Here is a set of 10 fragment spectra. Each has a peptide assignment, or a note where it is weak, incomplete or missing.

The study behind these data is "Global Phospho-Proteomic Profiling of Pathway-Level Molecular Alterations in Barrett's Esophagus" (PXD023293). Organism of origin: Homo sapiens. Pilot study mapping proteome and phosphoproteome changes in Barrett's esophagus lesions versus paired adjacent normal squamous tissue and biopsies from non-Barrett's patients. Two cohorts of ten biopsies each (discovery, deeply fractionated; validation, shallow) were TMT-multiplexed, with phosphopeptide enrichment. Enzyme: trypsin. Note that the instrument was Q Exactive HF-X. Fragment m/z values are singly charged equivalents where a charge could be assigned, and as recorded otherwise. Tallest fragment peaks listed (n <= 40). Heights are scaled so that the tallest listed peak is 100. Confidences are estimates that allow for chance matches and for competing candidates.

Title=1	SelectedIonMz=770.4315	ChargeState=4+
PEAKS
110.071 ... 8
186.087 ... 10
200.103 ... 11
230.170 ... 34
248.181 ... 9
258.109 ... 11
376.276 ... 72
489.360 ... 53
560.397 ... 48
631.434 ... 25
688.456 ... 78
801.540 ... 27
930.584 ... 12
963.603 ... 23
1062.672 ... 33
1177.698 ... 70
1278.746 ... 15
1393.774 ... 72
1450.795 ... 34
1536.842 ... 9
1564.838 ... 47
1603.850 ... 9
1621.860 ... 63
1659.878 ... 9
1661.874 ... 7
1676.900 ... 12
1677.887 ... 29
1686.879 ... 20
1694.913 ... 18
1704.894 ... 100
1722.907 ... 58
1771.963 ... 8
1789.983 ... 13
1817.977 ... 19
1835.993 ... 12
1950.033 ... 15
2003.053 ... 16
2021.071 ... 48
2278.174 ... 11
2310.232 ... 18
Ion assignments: 376.276 = y1 +K(tmt) | 489.360 = y2 +L | 560.397 = y3 +A | 631.434 = y4 +A | 688.456 = y5 +G | 801.540 = y6 +L | 930.584 = y7 +E | 963.603 = b5 | 1062.672 = b6 +V | 1177.698 = b7 +D | 1278.746 = b8 +T | 1393.774 = b9 +D | 1450.795 = b10 +G | 1564.838 = b11 +N | 1621.860 = b12 +G | 1722.907 = b13 +T | 1835.993 = b14 +I | 1950.033 = b15 +N | 2021.071 = b16 +A | 2278.174 = b18 +QE | 1603.850 = b12-H2O | 1704.894 = b13-H2O | 1817.977 = b14-H2O | 2003.053 = b16-H2O | 1536.842 = a11 | 1694.913 = a13 | 186.087 = internal NA | 200.103 = internal AQ | 258.109 = internal QE | 230.170 = whole tag
Proposed sequence: (tmt)-K(tmt)AFSAVDTDGNGTINAQELGAALK(tmt)
ID confidence: 0.99

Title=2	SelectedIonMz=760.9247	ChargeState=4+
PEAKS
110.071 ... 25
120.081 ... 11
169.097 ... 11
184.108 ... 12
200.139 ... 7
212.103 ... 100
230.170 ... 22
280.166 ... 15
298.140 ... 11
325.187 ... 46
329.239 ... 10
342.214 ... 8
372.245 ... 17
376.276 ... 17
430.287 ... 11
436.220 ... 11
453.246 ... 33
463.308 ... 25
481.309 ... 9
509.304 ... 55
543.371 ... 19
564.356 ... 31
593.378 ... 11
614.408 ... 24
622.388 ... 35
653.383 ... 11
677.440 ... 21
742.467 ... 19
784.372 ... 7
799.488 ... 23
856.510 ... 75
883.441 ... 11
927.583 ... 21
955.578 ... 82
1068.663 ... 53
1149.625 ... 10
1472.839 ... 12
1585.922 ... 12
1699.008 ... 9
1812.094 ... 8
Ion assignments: 329.239 = b1 +(tmt)-V | 1472.839 = b9 | 1585.922 = b10 +I | 1699.008 = b11 +I | 1812.094 = b12 +L | 110.071 = immonium H | 230.170 = whole tag
Proposed sequence: (tmt)-VQAELDETK(tmt)IILHNTMESLLER
ID confidence: 0.50
Also possible: (tmt)-AEILSMGMGIDNPEHIEQLK(tmt)K(tmt) - 0.05
Different peptides fit this precursor.

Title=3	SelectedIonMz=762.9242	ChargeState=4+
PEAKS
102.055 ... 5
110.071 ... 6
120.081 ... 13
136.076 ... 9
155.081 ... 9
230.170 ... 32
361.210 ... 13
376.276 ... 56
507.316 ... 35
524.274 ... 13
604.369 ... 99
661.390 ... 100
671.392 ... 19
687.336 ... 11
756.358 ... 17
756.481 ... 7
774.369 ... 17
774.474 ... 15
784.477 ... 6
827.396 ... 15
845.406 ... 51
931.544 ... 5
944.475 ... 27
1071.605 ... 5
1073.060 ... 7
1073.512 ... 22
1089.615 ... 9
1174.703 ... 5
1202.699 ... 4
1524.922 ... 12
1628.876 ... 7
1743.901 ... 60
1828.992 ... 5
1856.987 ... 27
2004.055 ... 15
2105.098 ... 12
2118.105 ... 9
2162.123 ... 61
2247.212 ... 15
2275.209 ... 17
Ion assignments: 376.276 = y1 +K(tmt) | 507.316 = y2 +M | 604.369 = y3 +P | 661.390 = y4 +G | 774.474 = y5 +I | 361.210 = b1 +(tmt)-M | 524.274 = b2 +Y | 687.336 = b3 +Y | 774.369 = b4 +S | 845.406 = b5 +A | 944.475 = b6 +V | 1073.512 = b7 +E | 1628.876 = b10 +PTK(tmt) | 1743.901 = b11 +D | 1856.987 = b12 +I | 2004.055 = b13 +F | 2105.098 = b14 +T | 2162.123 = b15 +G | 2275.209 = b16 +L | 931.544 = y13-NH3++ | 756.358 = b4-H2O | 827.396 = b5-H2O | 1073.060 = b15-NH3++ | 1828.992 = a12 | 2247.212 = a16 | 155.081 = internal GP | 671.392 = internal PTK(tmt)D | 784.477 = internal PTK(tmt)DI | 102.055 = immonium E | 120.081 = immonium F | 136.076 = immonium Y | 230.170 = whole tag
Proposed sequence: (tmt)-MYYSAVEPTK(tmt)DIFTGLIGPMK(tmt)
ID confidence: 0.99

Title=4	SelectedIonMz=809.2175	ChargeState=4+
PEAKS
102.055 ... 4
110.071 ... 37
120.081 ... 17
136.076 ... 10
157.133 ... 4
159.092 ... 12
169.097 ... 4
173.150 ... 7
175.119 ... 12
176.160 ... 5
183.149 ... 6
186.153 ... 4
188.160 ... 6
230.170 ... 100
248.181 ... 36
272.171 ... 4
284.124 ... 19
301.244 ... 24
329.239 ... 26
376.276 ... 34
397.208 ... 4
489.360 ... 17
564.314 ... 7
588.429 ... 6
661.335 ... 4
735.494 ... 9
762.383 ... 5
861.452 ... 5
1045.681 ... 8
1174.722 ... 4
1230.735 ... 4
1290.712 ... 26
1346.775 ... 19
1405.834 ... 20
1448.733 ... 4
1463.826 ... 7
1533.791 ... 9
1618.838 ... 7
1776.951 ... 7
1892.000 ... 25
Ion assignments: 376.276 = y1 +K(tmt) | 489.360 = y2 +L | 588.429 = y3 +V | 735.494 = y4 +F | 1045.681 = b5 | 1174.722 = b6 +E | 1346.775 = b8 +GD | 1776.951 = b12 | 284.124 = internal PAD | 397.208 = internal IPAD | 102.055 = immonium E | 120.081 = immonium F | 230.170 = whole tag
Proposed sequence: (tmt)-ITFPK(tmt)EGDQTSNNIPADIVFVLK(tmt)
ID confidence: 0.90

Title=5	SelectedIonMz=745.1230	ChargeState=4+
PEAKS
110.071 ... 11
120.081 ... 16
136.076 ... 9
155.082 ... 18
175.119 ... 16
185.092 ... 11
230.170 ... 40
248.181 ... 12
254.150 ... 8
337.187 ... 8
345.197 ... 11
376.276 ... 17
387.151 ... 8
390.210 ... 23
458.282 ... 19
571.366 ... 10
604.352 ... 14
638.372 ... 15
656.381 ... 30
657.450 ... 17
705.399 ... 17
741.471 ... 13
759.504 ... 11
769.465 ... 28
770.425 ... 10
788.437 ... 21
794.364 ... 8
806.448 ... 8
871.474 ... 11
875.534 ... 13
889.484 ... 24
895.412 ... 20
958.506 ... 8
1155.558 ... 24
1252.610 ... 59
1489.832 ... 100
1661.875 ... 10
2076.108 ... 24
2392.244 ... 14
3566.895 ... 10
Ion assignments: 175.119 = y1 +R | 1155.558 = y10 | 1252.610 = y11 +P | 345.197 = b1 +(tmt)-D | 458.282 = b2 +L | 656.381 = b4 +PT | 769.465 = b5 +I | 638.372 = b4-H2O | 741.471 = a5 | 254.150 = internal PGV | 387.151 = internal PSSD | 110.071 = immonium H | 230.170 = whole tag
Proposed sequence: (tmt)-DLPTIPGVTSPSSDEPPMEASQSHLR
ID confidence: 0.90

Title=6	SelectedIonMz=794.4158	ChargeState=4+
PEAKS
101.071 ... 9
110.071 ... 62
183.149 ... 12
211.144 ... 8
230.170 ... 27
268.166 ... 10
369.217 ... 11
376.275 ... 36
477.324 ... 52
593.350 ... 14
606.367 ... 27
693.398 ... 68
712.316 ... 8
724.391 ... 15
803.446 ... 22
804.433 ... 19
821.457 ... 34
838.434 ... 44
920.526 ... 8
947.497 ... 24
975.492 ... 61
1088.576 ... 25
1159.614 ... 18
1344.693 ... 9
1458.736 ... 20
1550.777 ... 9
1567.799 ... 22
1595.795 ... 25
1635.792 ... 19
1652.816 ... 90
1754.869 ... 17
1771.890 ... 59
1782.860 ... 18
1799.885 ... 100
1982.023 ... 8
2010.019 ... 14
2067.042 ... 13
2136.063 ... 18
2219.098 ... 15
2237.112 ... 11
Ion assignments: 376.275 = y1 +K(tmt) | 477.324 = y2 +T | 606.367 = y3 +E | 693.398 = y4 +S | 821.457 = y5 +Q | 920.526 = y6 +V | 593.350 = b3 +(tmt)-SYL | 724.391 = b4 +M | 838.434 = b5 +N | 975.492 = b6 +H | 1088.576 = b7 +L | 1159.614 = b8 +A | 1344.693 = b10 +GQ | 1458.736 = b11 +N | 1595.795 = b12 +H | 1652.816 = b13 +G | 1799.885 = b14 +F | 2010.019 = b16 +PL | 2067.042 = b17 +G | 803.446 = y5-H2O | 804.433 = y5-NH3 | 1635.792 = b13-NH3 | 1782.860 = b14-NH3 | 2136.063 = b18-H2O | 2237.112 = b19-H2O | 947.497 = a6 | 1567.799 = a12 | 1771.890 = a14 | 1982.023 = a16 | 183.149 = internal PL-CO | 211.144 = internal PL | 268.166 = internal PLG | 101.071 = immonium Q | 110.071 = immonium H | 230.170 = whole tag
Proposed sequence: (tmt)-SYLMNHLAGQNHGFPLGSTVQSETK(tmt)
ID confidence: 0.99

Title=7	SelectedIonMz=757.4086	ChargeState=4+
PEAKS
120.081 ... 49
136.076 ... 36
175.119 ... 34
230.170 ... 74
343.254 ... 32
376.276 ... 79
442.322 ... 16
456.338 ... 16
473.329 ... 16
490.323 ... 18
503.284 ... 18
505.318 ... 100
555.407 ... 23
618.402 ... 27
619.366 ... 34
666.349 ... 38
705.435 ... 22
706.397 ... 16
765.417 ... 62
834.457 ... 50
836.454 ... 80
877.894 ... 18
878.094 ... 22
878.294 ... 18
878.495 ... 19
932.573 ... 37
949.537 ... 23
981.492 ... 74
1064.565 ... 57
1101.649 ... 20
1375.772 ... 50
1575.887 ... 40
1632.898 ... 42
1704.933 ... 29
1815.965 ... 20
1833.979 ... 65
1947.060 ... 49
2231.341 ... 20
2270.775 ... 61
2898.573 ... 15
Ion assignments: 175.119 = y1 +R | 932.573 = y6 | 1375.772 = y10 | 1575.887 = y12 +SI | 1704.933 = y13 +E | 1833.979 = y14 +E | 1947.060 = y15 +I | 490.323 = b2 +(tmt)-FL | 619.366 = b3 +E | 706.397 = b4 +S | 834.457 = b5 +Q | 981.492 = b6 +M(ox) | 1815.965 = y14-H2O | 120.081 = immonium F | 230.170 = whole tag
Proposed sequence: (tmt)-FLESQM(ox)VIEESILQSDK(tmt)ALTDR
ID confidence: 0.98

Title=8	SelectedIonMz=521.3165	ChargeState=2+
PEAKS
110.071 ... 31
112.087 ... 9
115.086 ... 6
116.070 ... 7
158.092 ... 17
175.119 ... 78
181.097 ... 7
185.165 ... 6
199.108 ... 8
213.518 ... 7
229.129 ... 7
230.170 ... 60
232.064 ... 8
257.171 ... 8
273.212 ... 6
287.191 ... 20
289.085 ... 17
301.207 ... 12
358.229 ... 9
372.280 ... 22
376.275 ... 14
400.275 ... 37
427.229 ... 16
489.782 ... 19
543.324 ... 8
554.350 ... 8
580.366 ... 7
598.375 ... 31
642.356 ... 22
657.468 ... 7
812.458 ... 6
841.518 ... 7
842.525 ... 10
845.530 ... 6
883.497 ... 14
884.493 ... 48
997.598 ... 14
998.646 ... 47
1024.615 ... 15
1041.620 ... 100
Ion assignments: 175.119 = y1 +R | 642.356 = y6 | 287.191 = b1 +(tmt)-G | 400.275 = b2 +L | 598.375 = b4 +PT | 158.092 = y1-NH3 | 229.129 = y2-NH3 | 427.229 = y4-NH3 | 580.366 = b4-H2O | 372.280 = a2 | 1041.620 = parent | 112.087 = immonium R-NH3 | 230.170 = whole tag
Proposed sequence: (tmt)-GLPTPTAR
ID confidence: 0.95

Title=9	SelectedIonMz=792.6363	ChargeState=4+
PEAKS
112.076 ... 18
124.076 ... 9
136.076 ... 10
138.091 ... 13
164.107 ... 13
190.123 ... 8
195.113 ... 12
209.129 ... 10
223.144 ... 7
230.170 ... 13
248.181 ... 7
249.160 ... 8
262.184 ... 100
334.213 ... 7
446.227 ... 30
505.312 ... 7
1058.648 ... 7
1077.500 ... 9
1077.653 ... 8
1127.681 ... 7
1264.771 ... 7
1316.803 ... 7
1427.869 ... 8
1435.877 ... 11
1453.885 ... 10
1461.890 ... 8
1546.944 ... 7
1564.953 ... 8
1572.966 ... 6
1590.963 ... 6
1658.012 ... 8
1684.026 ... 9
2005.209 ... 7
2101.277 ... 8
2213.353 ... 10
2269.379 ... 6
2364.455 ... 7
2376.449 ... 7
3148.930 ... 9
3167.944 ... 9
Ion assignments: 1077.500 = y9 | 136.076 = immonium Y | 230.170 = whole tag
Proposed sequence: (tmt)-YLGDASVEPDPLQMPTFPPDYGFPER
ID confidence: 0.60

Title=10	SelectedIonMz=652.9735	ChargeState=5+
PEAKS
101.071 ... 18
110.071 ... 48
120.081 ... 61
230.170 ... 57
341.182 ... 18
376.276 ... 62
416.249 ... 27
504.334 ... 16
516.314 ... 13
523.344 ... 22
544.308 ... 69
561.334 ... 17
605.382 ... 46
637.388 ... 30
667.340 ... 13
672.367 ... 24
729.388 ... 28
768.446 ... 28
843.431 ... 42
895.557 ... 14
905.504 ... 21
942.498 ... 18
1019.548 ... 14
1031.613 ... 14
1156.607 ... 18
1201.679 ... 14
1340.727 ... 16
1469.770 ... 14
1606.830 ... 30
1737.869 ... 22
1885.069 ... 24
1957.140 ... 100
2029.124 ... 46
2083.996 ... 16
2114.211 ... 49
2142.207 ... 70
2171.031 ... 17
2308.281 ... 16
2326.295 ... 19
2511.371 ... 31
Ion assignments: 376.276 = y1 +K(tmt) | 523.344 = y2 +F | 637.388 = y3 +N | 1885.069 = b10 | 2029.124 = b12 +SG | 2142.207 = b13 +L | 2326.295 = b15 +PS | 2511.371 = b17 +QG | 2308.281 = b15-H2O | 2114.211 = a13 | 101.071 = immonium Q | 120.081 = immonium F | 230.170 = whole tag
Proposed sequence: (tmt)-ALFDYDK(tmt)TK(tmt)DSGLPSQGLNFK(tmt)
ID confidence: 0.90